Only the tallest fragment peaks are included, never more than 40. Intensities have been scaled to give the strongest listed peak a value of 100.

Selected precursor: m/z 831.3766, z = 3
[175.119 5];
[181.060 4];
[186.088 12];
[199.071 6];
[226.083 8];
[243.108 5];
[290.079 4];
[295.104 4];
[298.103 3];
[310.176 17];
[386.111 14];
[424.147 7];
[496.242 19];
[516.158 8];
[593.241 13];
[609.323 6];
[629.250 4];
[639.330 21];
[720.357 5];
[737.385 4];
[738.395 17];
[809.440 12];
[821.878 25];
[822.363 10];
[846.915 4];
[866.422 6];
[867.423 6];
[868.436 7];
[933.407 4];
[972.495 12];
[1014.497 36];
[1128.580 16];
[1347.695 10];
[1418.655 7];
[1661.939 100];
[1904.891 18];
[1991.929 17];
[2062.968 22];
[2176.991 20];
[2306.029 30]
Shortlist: {"GQEDASPDRFSNTDYAVGYMLR": 0.90}
Elemental formula: C106H158N30O38S
Calculated monoisotopic mass: 2491.1074 Da
Mass error: +0.2 ppm
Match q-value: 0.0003
Protein match: Chitinase-3-like protein 1 (CHI3L1, P36222)
Position in protein: 225-246
Protein's organism: Homo sapiens
Observed mass: 2491.108 Da
Assigned peaks: y18 = 2062.97 | y5 = 639.33 | y16 = 1904.89 | y17 = 1991.93 | y6 = 738.40 | b2 = 186.09 | y7 = 809.44 | y8 = 972.50 | y1 = 175.12 | y14++ = 846.92 | b3-NH3 = 298.10

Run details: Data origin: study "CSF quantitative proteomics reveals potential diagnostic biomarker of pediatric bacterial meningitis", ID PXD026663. Derived from Homo sapiens. Sample conditions: material: cerebrospinal fluid. The digestion used trypsin. The spectra were recorded on Q Exactive. Note that fragments of known charge are reported as if singly charged.